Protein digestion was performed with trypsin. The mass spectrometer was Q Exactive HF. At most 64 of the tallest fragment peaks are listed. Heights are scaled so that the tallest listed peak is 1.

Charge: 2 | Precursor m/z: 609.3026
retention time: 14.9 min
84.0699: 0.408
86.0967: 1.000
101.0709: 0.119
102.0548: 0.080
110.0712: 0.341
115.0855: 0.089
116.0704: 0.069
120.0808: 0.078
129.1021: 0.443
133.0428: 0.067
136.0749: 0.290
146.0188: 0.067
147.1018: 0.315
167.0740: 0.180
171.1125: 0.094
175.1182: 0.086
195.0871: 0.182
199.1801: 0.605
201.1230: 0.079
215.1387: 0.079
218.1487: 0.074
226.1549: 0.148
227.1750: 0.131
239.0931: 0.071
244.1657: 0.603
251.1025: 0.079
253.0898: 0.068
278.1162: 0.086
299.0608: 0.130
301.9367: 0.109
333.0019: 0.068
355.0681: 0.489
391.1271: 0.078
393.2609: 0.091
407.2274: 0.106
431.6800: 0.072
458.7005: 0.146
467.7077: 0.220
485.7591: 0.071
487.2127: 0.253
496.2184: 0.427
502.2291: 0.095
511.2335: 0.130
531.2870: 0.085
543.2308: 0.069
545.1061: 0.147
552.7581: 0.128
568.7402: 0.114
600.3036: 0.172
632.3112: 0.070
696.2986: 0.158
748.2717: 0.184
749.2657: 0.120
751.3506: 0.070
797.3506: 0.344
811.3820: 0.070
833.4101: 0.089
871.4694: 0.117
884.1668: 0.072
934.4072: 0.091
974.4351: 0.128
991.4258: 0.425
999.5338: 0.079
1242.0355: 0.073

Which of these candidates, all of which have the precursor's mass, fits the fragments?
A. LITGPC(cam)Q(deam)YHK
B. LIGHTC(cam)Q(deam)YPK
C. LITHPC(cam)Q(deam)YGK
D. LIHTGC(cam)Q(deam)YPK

Choose B, LIGHTC(cam)Q(deam)YPK. Matched b and y ions per candidate: 4 for A, 12 for B, 4 for C and 9 for D.

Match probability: 99%
Annotated peaks:
  244.1657 y2
  407.2274 y3
  696.2986 y5
  797.3506 y6
  934.4072 y7
  467.7077 y7++
  991.4258 y8
  496.2184 y8++
  552.7581 y9++
  227.1750 b2
  811.3820 b7
  974.4351 b8
  129.1021 y1-H2O
  226.1549 y2-H2O
  458.7005 y7-H2O++
  487.2127 y8-H2O++
  199.1801 a2
  600.3036 precursor-H2O++
  171.1125 int IG
  195.0871 int GH
  391.1271 int TC(cam)Q(deam)
  86.0967 imm. L/I
  110.0712 imm. H
  133.0428 imm. C(cam)
  136.0749 imm. Y